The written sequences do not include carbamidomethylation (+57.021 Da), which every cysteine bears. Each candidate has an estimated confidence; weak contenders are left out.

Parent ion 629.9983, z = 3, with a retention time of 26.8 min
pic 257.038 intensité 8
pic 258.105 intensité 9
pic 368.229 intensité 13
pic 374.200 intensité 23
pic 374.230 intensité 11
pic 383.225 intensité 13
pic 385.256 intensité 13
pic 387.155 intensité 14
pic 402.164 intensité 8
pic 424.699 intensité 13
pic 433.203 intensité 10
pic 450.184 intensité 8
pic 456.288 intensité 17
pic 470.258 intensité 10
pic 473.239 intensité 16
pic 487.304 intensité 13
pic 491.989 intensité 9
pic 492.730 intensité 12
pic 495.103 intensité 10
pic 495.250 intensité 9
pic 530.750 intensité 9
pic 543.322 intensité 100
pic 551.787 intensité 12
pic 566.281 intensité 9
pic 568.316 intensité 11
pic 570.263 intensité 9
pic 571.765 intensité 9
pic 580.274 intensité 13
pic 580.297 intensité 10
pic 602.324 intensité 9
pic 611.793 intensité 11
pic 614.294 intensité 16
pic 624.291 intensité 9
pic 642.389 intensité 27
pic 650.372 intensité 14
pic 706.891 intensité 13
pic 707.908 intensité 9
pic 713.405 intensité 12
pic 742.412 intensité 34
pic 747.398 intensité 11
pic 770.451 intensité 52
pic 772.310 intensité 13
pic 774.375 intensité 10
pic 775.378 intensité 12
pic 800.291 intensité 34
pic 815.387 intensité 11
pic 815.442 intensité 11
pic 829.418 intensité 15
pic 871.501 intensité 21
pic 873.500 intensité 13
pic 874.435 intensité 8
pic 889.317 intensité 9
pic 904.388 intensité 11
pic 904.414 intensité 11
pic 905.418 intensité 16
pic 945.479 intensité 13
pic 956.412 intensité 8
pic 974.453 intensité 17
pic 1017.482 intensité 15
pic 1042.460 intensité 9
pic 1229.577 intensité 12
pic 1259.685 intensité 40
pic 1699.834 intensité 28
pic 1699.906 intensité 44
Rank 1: STSEANKEGITGAVSAPLR
Probability correct: 99%
Mods: none | Monoisotopic mass: 1886.9698 Da | Explained intensity: 39% | From protein: Uncharacterized protein (CCNA_01660, A0A0H3C752) | Position in protein: 37-55 | Species: Caulobacter vibrioides
Matched peaks: b3-H2O = 258.105 | y3-NH3 = 368.229 | y3 = 385.256 | b4-H2O = 387.155 | y4 = 456.288 | y5 = 543.322 | y6 = 642.389 | y14²⁺ = 706.891 | y15²⁺ = 742.412 | y8 = 770.451 | y9 = 871.501 | b9 = 904.388 | b10 = 1017.482 | b13-NH3 = 1229.577 | y17 = 1699.906

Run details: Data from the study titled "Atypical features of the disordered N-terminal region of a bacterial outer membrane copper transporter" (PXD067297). Species of origin: Caulobacter vibrioides NA1000. Experimental condition: strain: NA1000; medium: PYE. Proteins were proteolysed with trypsin. Measured on timsTOF Pro.